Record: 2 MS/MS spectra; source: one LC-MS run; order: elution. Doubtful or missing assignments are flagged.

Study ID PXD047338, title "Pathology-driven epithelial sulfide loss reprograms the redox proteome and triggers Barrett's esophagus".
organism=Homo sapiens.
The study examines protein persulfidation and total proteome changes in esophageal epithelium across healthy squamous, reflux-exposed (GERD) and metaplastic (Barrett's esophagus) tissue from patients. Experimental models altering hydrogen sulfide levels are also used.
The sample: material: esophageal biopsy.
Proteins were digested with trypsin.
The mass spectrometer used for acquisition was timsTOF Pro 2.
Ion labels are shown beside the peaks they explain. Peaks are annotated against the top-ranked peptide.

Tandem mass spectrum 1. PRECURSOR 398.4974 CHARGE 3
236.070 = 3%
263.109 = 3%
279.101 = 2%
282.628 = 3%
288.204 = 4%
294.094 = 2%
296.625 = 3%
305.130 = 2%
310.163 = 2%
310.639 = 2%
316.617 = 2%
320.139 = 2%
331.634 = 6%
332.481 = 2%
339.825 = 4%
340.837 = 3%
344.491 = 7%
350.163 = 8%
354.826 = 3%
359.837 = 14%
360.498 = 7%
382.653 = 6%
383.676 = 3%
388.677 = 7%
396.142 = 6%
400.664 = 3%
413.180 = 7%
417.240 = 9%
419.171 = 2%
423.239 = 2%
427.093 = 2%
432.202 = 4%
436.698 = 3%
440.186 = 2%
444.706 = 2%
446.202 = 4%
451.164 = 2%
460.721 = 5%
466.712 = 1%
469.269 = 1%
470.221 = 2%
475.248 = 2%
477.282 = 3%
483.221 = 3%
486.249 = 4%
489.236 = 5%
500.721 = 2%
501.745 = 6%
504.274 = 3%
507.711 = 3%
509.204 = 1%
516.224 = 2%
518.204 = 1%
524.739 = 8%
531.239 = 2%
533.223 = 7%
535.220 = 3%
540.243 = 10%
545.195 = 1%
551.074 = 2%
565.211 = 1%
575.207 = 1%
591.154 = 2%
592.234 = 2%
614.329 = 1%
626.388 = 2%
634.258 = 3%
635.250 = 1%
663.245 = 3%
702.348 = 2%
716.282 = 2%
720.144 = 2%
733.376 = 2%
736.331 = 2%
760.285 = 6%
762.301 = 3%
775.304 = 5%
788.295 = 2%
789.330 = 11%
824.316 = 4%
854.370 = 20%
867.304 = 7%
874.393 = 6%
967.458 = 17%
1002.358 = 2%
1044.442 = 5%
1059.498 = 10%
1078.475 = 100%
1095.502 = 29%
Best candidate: unknown

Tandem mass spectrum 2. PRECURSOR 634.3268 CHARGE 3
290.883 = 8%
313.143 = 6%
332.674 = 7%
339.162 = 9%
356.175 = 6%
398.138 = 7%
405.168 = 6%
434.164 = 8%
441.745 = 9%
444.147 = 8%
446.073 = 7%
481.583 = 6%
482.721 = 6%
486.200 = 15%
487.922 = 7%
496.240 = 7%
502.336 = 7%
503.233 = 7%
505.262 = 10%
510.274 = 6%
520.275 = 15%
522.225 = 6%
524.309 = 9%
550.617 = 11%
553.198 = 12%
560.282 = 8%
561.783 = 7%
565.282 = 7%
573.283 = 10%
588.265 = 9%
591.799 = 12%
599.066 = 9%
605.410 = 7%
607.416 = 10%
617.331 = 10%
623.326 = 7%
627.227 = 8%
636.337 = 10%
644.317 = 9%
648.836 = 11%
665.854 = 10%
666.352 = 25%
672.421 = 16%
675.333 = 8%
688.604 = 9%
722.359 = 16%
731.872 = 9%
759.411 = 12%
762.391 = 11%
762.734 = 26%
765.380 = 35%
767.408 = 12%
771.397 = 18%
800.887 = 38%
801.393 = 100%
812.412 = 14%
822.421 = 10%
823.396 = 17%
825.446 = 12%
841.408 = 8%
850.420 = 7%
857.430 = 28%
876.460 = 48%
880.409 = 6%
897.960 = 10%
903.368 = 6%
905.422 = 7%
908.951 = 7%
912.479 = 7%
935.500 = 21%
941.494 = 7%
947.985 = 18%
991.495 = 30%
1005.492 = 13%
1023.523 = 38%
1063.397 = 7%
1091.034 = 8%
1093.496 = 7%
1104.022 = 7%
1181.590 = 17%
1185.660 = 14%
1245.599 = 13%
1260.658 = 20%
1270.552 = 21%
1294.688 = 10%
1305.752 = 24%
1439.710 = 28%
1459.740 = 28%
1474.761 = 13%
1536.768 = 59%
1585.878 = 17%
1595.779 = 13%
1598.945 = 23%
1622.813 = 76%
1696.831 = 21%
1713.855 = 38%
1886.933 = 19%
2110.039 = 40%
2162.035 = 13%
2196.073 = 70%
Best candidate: unknown